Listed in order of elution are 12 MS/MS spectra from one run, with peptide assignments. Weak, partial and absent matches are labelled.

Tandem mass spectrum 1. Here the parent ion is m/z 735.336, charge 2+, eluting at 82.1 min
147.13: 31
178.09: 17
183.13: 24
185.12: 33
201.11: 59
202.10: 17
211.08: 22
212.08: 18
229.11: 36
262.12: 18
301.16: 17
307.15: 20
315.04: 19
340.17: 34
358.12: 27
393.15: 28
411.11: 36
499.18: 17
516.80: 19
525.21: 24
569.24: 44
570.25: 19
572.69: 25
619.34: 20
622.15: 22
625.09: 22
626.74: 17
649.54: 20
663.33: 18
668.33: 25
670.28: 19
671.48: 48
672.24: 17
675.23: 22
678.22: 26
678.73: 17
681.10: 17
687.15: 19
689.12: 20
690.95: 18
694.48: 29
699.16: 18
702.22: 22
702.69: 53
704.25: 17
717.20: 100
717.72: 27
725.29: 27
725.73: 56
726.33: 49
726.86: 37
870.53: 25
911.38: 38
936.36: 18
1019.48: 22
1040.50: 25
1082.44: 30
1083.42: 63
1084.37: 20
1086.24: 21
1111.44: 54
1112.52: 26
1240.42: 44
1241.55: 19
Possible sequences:
1. EVEAEDAGVYVC(+57.02)K with an M+1 precursor	0.99
Modifications: carbamidomethylation on C12 | Molecular formula: C62H97N15O24S | Backbone bonds with an ion: 10 of 12 | Stretches of unproven order: D6-A7, Y10-V11
Peak identities: 147.13: y1, 201.11: a2, 211.08: b2-H2O, 229.11: b2, 307.15: y2, 340.17: b3-H2O, 358.12: b3, 411.11: b4-H2O, 569.24: y4, 570.25: y4+i, 668.33: y5, 670.28: y12^2, 725.29: y6, 725.73: precursor-H2O^2, 911.38: y8, 1040.50: y9, 1111.44: y10, 1112.52: y10+i, 1240.42: y11, 1241.55: y11+i

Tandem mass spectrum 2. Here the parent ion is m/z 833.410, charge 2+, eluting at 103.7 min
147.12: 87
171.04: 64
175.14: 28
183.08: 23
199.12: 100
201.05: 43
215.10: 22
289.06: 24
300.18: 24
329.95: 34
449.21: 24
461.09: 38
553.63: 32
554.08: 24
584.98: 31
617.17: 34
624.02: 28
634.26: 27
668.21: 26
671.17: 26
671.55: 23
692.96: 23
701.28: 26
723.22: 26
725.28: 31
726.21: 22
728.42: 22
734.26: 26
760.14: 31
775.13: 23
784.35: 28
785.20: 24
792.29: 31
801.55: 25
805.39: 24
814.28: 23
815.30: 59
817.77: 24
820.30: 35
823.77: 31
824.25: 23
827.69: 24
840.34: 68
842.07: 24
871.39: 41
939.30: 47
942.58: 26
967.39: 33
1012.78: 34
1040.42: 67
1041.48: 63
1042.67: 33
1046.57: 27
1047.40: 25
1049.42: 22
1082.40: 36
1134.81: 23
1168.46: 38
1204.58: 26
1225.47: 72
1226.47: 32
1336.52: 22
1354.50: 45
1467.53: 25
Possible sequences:
1. VVIEGQTVDFQ(+0.98)C(+57.02)AAK	0.98
Modifications: deamidation on Q11 and carbamidomethylation on C12 | Molecular formula: C72H116N18O25S | Backbone bonds with an ion: 12 of 14 | Stretches of unproven order: F10-Q11
Peak identities: 147.12: y1, 171.04: a2, 199.12: b2, 201.05: y2-NH3, 289.06: y3, 449.21: y4, 584.98: y10^2, 725.28: y6, 734.26: y13^2, 784.35: y14^2, 824.25: precursor-H2O^2, 840.34: y7, 939.30: y8, 1040.42: y9, 1168.46: y10, 1225.47: y11, 1226.47: y11+i, 1336.52: y12-H2O, 1354.50: y12, 1467.53: y13

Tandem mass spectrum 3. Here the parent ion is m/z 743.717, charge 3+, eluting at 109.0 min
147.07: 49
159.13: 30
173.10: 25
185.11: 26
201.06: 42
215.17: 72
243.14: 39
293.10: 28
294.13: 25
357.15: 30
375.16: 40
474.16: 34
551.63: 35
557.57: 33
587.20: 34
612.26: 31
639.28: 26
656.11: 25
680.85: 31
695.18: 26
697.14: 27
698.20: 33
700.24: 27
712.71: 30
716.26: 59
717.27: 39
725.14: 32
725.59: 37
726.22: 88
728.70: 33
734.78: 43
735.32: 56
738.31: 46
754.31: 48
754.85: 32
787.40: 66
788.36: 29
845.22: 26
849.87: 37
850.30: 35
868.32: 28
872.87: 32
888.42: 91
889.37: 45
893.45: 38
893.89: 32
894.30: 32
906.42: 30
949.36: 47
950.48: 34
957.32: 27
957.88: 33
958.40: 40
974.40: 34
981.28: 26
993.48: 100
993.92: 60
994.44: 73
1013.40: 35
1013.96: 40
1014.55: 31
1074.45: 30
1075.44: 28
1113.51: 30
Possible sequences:
1. ELAEGRPQSWSVTAELVAER with an M+1 precursor	0.99
Modifications: none | Molecular formula: C96H154N28O33 | Backbone bonds with an ion: 11 of 19 | Stretches of unproven order: E1-L2, G5-P7, Q8-W10, S11-V12, A18-R20
Peak identities: 159.13: immonium W, 215.17: a2, 243.14: b2, 357.15: y3-H2O, 375.16: y3, 474.16: y4, 587.20: y5, 639.28: b6-NH3 or y17^3, 716.26: y6, 735.32: b7-H2O, 738.31: y13^2, 787.40: y7, 788.36: y7+i, 888.42: y8, 889.37: y8+i, 893.45: y16^2, 958.40: y17^2, 993.48: y18^2, 1074.45: y10

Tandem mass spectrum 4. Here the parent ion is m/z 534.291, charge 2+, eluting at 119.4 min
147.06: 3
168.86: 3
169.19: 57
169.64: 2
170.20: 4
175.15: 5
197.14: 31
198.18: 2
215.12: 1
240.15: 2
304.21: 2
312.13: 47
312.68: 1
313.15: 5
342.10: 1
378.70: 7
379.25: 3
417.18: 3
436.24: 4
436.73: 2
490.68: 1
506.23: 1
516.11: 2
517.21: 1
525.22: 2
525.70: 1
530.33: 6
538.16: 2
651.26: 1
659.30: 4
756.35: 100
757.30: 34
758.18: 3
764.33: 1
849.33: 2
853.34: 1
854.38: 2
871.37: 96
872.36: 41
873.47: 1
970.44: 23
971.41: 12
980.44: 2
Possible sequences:
1. PVDPELLER	0.99
Modifications: none | Molecular formula: C47H78N12O16 | Backbone bonds with an ion: 8 of 8 | Stretches of unproven order: none
Peak identities: 169.19: a2, 175.15: y1, 197.14: b2, 312.13: b3, 378.70: y6^2, 417.18: y3, 436.24: y7^2, 530.33: y4, 538.16: b5, 651.26: b6, 659.30: y5, 756.35: y6, 757.30: y6+i, 764.33: b7, 871.37: y7, 872.36: y7+i, 970.44: y8, 971.41: y8+i

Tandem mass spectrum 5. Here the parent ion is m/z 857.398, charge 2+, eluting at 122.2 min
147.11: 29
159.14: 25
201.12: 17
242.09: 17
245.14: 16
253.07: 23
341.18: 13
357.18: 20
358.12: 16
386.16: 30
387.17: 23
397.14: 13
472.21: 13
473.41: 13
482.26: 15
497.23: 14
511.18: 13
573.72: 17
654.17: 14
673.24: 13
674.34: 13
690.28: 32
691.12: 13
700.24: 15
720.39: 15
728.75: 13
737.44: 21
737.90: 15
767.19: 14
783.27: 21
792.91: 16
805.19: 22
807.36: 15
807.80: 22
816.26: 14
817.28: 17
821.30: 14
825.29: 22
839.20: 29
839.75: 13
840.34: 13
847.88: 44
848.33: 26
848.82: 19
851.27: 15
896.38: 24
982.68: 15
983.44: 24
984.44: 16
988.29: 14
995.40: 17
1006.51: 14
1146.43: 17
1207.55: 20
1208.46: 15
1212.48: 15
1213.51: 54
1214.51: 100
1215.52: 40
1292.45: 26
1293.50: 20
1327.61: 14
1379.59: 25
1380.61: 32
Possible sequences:
1. WM(+15.99)SPEAVLEGDFSTK with an M+1 precursor	0.98
Modifications: oxidation on M2 | Molecular formula: C76H113N17O26S | Backbone bonds with an ion: 8 of 14 | Stretches of unproven order: W1-M2, P4-A6, G10-D11, F12-T14
Peak identities: 147.11: y1, 482.26: y4, 654.17: y6, 690.28: y13^2, 700.24: b6-H2O, 783.27: y7, 817.28: b7, 847.88: precursor-H2O^2, 896.38: y8, 995.40: y9, 1213.51: b11-H2O, 1292.45: y12, 1293.50: y12+i, 1379.59: y13

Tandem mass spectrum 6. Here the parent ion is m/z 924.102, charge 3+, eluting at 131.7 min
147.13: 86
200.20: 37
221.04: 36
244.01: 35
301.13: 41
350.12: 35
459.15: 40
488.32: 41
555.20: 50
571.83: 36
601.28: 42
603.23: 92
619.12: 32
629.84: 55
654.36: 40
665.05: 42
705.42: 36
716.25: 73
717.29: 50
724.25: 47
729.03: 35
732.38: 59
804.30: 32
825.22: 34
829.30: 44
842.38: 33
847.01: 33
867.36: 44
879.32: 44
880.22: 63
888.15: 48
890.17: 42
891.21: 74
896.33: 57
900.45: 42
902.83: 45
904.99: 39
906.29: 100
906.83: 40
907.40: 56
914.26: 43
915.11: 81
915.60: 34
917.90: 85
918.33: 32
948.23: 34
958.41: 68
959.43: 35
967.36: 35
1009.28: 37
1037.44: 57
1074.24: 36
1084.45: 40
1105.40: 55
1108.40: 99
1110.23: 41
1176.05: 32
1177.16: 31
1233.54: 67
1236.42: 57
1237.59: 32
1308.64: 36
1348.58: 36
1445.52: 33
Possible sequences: no peptide assigned

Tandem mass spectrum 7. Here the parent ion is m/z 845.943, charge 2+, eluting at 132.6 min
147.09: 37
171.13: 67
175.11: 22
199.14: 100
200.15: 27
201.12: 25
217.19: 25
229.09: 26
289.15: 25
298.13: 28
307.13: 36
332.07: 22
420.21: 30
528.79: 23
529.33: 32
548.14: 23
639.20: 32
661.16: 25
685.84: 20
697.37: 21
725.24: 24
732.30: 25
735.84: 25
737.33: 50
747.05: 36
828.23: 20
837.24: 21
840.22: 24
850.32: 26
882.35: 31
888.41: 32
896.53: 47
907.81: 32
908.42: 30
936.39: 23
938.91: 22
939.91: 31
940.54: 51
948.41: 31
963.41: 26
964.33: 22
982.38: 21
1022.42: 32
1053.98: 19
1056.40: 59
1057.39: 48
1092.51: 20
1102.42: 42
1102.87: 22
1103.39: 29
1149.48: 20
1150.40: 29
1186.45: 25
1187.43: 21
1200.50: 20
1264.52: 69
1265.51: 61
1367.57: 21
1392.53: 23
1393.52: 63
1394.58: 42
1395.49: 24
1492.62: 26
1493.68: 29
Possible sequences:
1. VVVEN(+0.98)GELIM(+15.99)GILC(+57.02)K	0.95
Modifications: deamidation on N5, oxidation on M10 and carbamidomethylation on C14 | Molecular formula: C73H127N17O24S2 | Backbone bonds with an ion: 11 of 14 | Stretches of unproven order: M10-I12
Peak identities: 147.09: y1, 171.13: a2, 199.14: b2, 289.15: y2-H2O, 298.13: b3, 307.13: y2, 420.21: y3, 697.37: y12^2, 737.33: y6, 747.05: y13^2, 837.24: precursor-H2O^2, 850.32: y7, 936.39: b9-H2O, 963.41: y8, 1092.51: y9, 1149.48: y10, 1264.52: y11, 1265.51: y11+i, 1393.52: y12, 1394.58: y12+i, 1492.62: y13, 1493.68: y13+i

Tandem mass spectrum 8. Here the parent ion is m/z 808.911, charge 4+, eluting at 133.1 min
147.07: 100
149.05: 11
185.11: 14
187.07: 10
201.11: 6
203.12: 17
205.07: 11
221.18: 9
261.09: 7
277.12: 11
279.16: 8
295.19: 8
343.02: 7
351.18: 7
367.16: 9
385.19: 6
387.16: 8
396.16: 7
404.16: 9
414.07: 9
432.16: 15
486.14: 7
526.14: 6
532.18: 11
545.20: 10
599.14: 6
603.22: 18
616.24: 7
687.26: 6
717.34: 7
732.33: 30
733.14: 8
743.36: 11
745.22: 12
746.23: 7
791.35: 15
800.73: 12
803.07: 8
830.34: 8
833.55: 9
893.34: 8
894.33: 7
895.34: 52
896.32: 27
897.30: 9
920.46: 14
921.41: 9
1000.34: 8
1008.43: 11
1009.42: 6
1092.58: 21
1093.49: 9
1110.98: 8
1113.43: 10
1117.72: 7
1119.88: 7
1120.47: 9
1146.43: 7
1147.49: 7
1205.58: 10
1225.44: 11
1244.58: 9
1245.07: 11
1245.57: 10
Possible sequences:
1. N(+0.98)GSTAIAEPVASLQKPVPVFGC(+57.02)IYEAQQEK	0.95
Modifications: deamidation on N1 and carbamidomethylation on C22 | Molecular formula: C143H226N36O47S | Backbone bonds with an ion: 14 of 29 | Stretches of unproven order: N1-A5, P9-V10, S12-F20, G21-C22, Q28-E29
Peak identities: 147.07: y1, 343.02: b4-H2O, 387.16: y3-NH3, 404.16: y3, 414.07: b5-H2O, 432.16: b5, 532.18: y4, 545.20: b6, 599.14: b7-NH3, 603.22: y5, 616.24: b7, 717.34: a8, 732.33: y6, 733.14: y6+i, 745.22: b8, 746.23: b8+i, 830.34: y22^3, 895.34: y7, 896.32: y7+i, 1008.43: y8, 1009.42: y8+i, 1110.98: y19^2, 1113.43: b22^2, 1146.43: y20^2, 1225.44: y10, 1245.07: y22^2

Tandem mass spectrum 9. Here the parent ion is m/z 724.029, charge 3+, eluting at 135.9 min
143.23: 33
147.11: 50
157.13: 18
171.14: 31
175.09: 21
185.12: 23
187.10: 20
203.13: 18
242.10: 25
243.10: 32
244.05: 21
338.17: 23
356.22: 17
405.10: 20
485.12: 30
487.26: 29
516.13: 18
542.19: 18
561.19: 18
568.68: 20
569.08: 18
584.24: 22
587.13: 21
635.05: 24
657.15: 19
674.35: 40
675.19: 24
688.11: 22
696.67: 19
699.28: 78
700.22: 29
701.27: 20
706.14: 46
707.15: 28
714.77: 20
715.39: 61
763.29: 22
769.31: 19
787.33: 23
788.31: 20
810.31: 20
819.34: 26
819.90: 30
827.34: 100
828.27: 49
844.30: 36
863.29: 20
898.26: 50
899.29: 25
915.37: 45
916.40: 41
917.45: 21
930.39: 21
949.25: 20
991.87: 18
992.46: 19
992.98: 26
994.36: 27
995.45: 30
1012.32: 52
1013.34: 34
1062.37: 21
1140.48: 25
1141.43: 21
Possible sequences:
1. AVFDQIIELQNAQDVM(+15.99)YR with an M+1 precursor	0.99
Modifications: oxidation on M16 | Molecular formula: C95H149N25O31S | Backbone bonds with an ion: 13 of 17 | Stretches of unproven order: A1-V2, F3-Q5, E8-L9
Peak identities: 171.14: b2, 175.09: y1, 243.10: y3^2, 338.17: y2, 485.12: y3, 561.19: b5, 584.24: y4, 674.35: b6, 699.28: y5, 700.22: y5+i, 769.31: b7-H2O, 787.33: b7, 810.31: y6-NH3, 827.34: y6, 828.27: y6+i, 898.26: y7, 899.29: y7+i, 994.36: y8-H2O, 1012.32: y8, 1013.34: y8+i, 1140.48: y9, 1141.43: y9+i

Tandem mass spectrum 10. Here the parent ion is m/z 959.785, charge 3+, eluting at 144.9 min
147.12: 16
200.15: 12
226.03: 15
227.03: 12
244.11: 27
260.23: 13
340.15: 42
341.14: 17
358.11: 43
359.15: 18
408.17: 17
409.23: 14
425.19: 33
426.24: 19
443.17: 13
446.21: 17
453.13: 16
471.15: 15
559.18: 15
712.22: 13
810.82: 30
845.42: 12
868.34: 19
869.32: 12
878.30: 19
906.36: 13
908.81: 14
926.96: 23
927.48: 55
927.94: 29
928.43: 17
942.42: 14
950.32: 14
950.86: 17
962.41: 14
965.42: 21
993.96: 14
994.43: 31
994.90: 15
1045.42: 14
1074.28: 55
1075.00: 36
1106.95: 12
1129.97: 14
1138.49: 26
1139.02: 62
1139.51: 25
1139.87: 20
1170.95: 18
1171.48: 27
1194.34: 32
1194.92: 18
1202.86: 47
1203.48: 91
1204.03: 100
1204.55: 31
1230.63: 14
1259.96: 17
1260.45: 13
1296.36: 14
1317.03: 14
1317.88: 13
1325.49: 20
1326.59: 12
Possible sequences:
1. ENNIEEC(+57.02)GLEM(+15.99)YFSVDKEILGEIK with an M+2 precursor	0.99
Modifications: carbamidomethylation on C7 and oxidation on M11 | Molecular formula: C124H195N29O45S2 | Backbone bonds with an ion: 12 of 23 | Stretches of unproven order: E1-N2, G8-L9, E10-F13, S14-I19, G21-E22
Peak identities: 147.12: y1, 226.03: b2-H2O, 244.11: b2, 260.23: y2, 340.15: b3-H2O, 358.11: b3, 446.21: y4, 453.13: b4-H2O, 471.15: b4, 559.18: y5, 712.22: b6-NH3, 878.30: y22^3, 908.81: y15^2, 994.43: y17^2, 1074.28: y18^2, 1139.02: y19^2, 1171.48: b10-NH3, 1203.48: y20^2, 1230.63: y11, 1259.96: y21^2, 1317.03: y22^2

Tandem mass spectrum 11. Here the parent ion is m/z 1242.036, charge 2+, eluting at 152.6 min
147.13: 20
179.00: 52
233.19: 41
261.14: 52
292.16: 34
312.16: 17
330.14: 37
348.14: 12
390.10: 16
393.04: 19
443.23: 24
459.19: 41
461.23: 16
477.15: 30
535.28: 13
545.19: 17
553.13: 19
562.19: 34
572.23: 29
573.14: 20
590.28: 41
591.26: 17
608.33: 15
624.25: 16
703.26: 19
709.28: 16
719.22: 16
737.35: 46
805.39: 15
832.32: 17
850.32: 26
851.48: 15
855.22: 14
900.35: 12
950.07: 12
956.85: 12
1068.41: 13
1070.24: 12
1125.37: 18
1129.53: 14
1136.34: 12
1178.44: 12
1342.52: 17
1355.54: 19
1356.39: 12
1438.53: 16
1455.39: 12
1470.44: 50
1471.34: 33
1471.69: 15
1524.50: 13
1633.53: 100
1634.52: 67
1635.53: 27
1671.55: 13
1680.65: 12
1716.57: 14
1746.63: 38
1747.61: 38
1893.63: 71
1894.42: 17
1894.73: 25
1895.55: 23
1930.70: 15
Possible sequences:
1. FLESLFLYDDDGHQSYC(+57.02)TIC(+57.02)	0.99
Modifications: carbamidomethylation on C17 and carbamidomethylation on C20 | Molecular formula: C110H155N25O37S2 | Backbone bonds with an ion: 15 of 19 | Stretches of unproven order: F1-L2, H13-Q14, S15-Y16
Peak identities: 179.00: y1, 233.19: a2, 261.14: b2, 292.16: y2, 390.10: b3, 393.04: y3, 459.19: b4-H2O, 477.15: b4, 553.13: y4, 562.19: a5, 572.23: b5-H2O, 590.28: b5, 591.26: b5+i, 709.28: a6, 719.22: b6-H2O, 737.35: b6, 832.32: b7-H2O, 850.32: b7, 851.48: b7+i, 1068.41: y8, 1125.37: y9, 1355.54: y11, 1356.39: y11+i, 1470.44: y12, 1471.34: y12+i, 1633.53: y13, 1634.52: y13+i, 1680.65: b14, 1746.63: y14, 1747.61: y14+i, 1893.63: y15, 1930.70: b16

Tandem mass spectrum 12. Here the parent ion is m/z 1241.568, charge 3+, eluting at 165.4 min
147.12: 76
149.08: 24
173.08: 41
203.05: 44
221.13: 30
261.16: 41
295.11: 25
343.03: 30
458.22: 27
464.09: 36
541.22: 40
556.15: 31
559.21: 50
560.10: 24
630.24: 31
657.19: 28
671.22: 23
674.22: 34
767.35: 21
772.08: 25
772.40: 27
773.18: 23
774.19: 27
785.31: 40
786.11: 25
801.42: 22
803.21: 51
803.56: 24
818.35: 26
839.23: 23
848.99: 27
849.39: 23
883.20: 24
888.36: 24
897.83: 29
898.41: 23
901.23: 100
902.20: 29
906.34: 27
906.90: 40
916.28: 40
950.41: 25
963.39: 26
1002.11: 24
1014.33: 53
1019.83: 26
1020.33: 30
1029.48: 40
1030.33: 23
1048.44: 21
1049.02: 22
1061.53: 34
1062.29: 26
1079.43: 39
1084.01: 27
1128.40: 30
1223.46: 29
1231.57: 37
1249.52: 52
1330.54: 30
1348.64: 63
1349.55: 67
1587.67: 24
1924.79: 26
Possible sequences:
1. IFVGSGSSGGTEGLVM(+15.99)NSDILGATTEVLIEDTDS(+79.97)TGP	0.65
2. IFVGSGSSGGTEGLVM(+15.99)NSDILGATTEVLIEDTDST(+79.97)GP	0.15
3. anything else	0.20
Too few site-determining ions to place the modification firmly.
Peak identities for the first candidate: 173.08: y2, 261.16: b2, 458.22: y5-H3PO4, 556.15: y5, 559.21: y6-H3PO4, 560.10: y6-H3PO4+i, 630.24: b7-H2O, 657.19: y6, 674.22: y7-H3PO4, 772.40: y7, 803.21: y8-H3PO4, 848.99: b18^2, 849.39: b10, 883.20: y8-H2O, 897.83: b19-H2O^2 or b19-NH3^2, 901.23: y8, 902.20: y8+i, 906.90: b19^2, 916.28: y9-H3PO4, 950.41: b11, 963.39: b20^2, 1014.33: y9, 1019.83: b21^2, 1029.48: y10-H3PO4, 1030.33: y10-H3PO4+i, 1048.44: b22^2 or y20-H2O^2, 1061.53: b12-H2O, 1079.43: b12, 1084.01: b23^2, 1231.57: b14-H2O, 1249.52: b14 or b26^2, 1330.54: b15-H2O, 1348.64: b15, 1349.55: b15+i, 1587.67: y16-H3PO4, 1924.79: b20

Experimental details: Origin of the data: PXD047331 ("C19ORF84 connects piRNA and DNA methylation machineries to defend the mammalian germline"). Source species: Mus musculus. Protein digestion was performed with trypsin. Fragmentation by HCD; spectra measured on Orbitrap Fusion Lumos. Fragment tolerance: 0.5 m/z.